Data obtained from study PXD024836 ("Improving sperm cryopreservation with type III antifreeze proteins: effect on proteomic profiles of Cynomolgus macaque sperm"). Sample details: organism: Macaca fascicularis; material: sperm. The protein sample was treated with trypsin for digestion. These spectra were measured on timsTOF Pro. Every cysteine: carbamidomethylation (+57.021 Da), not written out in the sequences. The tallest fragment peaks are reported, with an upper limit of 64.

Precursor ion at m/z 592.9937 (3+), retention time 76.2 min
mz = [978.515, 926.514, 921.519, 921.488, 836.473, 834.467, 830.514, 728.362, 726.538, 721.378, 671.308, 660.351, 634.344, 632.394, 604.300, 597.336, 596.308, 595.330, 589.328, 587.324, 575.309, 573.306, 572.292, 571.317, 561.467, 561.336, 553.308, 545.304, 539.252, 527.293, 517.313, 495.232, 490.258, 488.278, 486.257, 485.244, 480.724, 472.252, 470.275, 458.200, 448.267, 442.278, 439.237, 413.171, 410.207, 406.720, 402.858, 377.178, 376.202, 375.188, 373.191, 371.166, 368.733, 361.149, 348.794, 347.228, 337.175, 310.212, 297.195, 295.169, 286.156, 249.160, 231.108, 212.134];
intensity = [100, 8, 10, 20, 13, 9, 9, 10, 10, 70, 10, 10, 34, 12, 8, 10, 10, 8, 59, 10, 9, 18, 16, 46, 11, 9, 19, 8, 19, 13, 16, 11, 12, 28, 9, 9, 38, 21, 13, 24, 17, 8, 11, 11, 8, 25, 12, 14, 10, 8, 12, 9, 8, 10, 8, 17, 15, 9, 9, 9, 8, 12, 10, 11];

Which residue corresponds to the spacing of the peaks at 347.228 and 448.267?
The gap comes to 101.039. The residue that fits is threonine (T), residue mass 101.048.

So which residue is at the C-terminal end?
Lysine, K.

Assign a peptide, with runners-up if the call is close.
QFVLTPLGSLSWTTVK, probability 0.99

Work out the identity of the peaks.
y3 = 347.228; y4 = 448.267; b4-H2O = 470.275; b4 = 488.278; a5 = 561.336; b5-H2O = 571.317; b5-NH3 = 572.292; precursor-NH3^3+ = 587.324; b5 = 589.328; y5 = 634.344; y6 = 721.378; y7 = 834.467; y8 = 921.519; b9-NH3 = 926.514; y9 = 978.515

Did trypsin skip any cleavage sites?
No site was missed.